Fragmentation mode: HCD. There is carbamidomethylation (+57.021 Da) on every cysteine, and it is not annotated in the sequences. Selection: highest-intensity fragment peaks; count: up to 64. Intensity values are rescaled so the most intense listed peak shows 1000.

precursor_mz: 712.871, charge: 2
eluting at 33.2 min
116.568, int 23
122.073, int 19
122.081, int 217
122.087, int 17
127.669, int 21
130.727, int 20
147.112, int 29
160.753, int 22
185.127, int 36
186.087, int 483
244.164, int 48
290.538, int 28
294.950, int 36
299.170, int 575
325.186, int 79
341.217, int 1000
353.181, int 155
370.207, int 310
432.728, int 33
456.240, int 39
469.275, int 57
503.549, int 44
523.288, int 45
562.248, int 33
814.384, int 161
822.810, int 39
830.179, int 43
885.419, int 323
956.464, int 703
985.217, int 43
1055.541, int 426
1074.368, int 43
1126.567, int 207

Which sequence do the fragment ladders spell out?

From precursor m/z 712.871 and charge 2+, the neutral mass comes to 1423.727 Da.

y ladder from the C-terminus, baseline water + proton = 19.018:
y1 147.112: +128.094 = K
y2 244.164: +97.052 = P
y3 341.217: +97.053 = P
y4 456.240: +115.023 = D
y 814.384: +358.144 = residues not identified by this step
y 885.419: +71.035 = A
y 956.464: +71.045 = A
y 1055.541: +99.077 = V
y 1126.567: +71.026 = A
From: last y ion; to: whole peptide (MH+); difference: 298.17 = residues not identified by this step

In the b series, reading runs from the N-terminus and begins at a proton (1.007):
b2 186.087: +185.080 = tentatively A + N, or G + Q, order unknown
b3 299.170: +113.083 = L/I
b4 370.207: +71.037 = A
b5 469.275: +99.068 = V

From these steps alone: [185.080 Da]LAVAA[358.144 Da]DPPK. Mass does not tell L from I, so L stands for either.

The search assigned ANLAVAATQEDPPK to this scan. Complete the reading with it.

185.080: AN, 185.080 by calculation
358.144: TQE, 358.149 by calculation
The whole peptide comes to 1423.731 Da, against 1423.727 measured.

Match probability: 99%
Assigned peaks: y1 (147.112); y2 (244.164); y3 (341.217); y4 (456.240); y7 (814.384); y8 (885.419); y9 (956.464); y10 (1055.541); y11 (1126.567); b2 (186.087); b3 (299.170); b4 (370.207); b5 (469.275); b4-NH3 (353.181); b6-NH3 (523.288); int LA (185.127)